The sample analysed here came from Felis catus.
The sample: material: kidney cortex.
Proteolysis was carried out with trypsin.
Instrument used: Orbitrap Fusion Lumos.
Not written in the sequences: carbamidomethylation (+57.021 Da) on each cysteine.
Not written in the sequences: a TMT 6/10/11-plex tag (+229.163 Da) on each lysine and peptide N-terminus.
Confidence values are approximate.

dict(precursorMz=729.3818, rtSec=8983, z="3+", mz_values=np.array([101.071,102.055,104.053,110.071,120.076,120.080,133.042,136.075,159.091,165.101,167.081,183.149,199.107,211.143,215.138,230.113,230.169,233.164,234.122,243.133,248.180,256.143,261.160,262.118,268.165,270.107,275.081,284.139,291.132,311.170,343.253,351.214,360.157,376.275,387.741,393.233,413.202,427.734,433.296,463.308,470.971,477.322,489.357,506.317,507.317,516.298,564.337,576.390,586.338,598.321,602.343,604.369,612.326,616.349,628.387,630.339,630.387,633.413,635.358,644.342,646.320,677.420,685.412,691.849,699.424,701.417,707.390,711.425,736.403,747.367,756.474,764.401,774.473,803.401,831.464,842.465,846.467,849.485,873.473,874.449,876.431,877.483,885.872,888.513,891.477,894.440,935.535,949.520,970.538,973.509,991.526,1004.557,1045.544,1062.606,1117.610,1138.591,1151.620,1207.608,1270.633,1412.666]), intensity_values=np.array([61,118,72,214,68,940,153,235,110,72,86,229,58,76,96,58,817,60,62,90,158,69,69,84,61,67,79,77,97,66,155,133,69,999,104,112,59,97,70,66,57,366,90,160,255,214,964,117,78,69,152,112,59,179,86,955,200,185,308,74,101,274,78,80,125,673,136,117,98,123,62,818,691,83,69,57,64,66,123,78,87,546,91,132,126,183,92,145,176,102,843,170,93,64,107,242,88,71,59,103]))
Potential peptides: {"YLEELNFCNPLGMK": 0.99}
Modifications: only the fixed ones | Calculated mass: 2185.1317 Da | Error: -3.7 ppm | Explained intensity: 54% | Cleavages seen: 13 of 13 | From protein: Ubiquitin carboxyl-terminal hydrolase (USP11, A0ABI7W8L7) | Protein's organism: Felis catus | Residues the ladder does not order: none
Fragment ions: immonium E 102.055, immonium M 104.053, immonium F 120.080, immonium C(cam) 133.042, immonium Y 136.075, int. PL-CO 183.149, int. PL 211.143, int. LE-CO 215.138, tag ion 230.169, int. NF-CO 234.122, int. LE 243.133, int. NF 262.118, int. PLG 268.165, int. CN 275.081, y1 376.275, y5(2+) 387.741, b1 393.233, b2 506.317, y2 507.317, y3 564.337, b3 635.358, y4 677.420, a4 736.403, b4 764.401, y5 774.473, a5 849.485, b5 877.483, y6 888.513, b6-H2O 973.509, b6 991.526, b7 1138.591, b9 1412.666